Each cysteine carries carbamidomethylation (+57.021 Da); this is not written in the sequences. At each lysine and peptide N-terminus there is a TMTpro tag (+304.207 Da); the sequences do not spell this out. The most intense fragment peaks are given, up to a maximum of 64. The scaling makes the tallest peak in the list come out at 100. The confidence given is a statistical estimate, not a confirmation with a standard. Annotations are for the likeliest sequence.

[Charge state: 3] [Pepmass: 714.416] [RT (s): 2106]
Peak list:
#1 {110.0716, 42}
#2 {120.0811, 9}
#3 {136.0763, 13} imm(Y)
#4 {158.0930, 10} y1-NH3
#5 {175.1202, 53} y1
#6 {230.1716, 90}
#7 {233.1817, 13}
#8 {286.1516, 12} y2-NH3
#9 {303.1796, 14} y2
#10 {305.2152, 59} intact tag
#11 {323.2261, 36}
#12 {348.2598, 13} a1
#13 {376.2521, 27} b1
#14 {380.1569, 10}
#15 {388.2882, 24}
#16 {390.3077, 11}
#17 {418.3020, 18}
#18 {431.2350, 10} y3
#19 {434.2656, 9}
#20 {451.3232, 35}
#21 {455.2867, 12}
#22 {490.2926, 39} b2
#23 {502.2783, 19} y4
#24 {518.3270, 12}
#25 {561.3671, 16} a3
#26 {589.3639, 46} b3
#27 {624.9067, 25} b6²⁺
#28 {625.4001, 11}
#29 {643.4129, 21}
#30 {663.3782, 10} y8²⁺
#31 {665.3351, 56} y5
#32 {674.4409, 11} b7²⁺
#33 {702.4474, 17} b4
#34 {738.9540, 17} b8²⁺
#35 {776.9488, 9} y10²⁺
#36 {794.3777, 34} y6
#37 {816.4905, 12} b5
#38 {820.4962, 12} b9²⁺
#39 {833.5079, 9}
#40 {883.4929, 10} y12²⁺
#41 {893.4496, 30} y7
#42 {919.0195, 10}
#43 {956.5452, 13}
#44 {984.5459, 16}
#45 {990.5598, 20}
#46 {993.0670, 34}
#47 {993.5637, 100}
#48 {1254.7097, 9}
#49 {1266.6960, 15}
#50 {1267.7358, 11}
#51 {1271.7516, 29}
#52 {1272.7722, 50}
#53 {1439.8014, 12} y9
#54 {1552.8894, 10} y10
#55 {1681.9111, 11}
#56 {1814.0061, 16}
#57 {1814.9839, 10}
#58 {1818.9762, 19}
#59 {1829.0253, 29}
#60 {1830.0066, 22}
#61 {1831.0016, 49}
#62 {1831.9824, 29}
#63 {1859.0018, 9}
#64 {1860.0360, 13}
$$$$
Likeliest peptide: ANVLNKVEYAQQR (0.99)
Modifications: only the fixed ones | Chemical formula: C82[13C]14H159N23[15N]4O27 | Share of listed intensity explained: 41% | Cleavages seen: 12 of 12 | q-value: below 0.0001 | Protein match: Transmembrane protein 9B (Tmem9b, Q9JJR8) | Residues: 167-179 | Measured neutral mass: 2140.226 Da | Residues the ladder does not order: none

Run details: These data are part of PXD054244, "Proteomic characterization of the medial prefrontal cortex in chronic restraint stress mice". The sample was obtained from Mus musculus. Protease: trypsin. Note that the instrument was Orbitrap Fusion Lumos.